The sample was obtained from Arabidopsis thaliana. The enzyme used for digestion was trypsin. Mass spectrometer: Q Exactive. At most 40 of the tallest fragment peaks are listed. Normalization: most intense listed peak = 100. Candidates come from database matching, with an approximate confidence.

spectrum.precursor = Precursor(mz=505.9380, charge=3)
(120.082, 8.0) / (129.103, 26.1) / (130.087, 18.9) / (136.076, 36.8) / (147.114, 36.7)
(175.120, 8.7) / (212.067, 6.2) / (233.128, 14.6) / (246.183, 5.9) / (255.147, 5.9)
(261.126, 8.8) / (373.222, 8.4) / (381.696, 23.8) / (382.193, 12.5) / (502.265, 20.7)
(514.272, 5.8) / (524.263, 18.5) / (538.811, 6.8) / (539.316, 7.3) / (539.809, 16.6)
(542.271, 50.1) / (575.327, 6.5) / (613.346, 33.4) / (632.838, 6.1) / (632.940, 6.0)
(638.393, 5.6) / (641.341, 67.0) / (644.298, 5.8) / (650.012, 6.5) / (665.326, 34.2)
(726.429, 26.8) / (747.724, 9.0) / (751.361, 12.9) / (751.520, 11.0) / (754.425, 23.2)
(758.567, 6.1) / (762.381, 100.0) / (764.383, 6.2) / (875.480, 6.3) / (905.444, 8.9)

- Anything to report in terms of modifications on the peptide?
  No.

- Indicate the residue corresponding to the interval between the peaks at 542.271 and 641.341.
  The peaks are 99.070 apart, matching valine (V) with residue mass 99.068.

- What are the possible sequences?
  RPSNSVLPYETPR, 99%

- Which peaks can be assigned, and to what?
  136.076	immonium Y
175.120	y1
233.128	int. PY-CO
255.147	y2-NH3
261.126	int. PY
373.222	y3
381.696	y6++
502.265	y4
524.263	b5-H2O
542.271	b5
613.346	a6
641.341	b6
665.326	y5
726.429	a7
754.425	b7
762.381	y6

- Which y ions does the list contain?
  y1, y3, y4, y5 and y6.

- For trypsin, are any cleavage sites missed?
  Zero missed sites.

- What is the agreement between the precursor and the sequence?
  Calculation gives m/z 505.9353, hence an error of +5.3 ppm.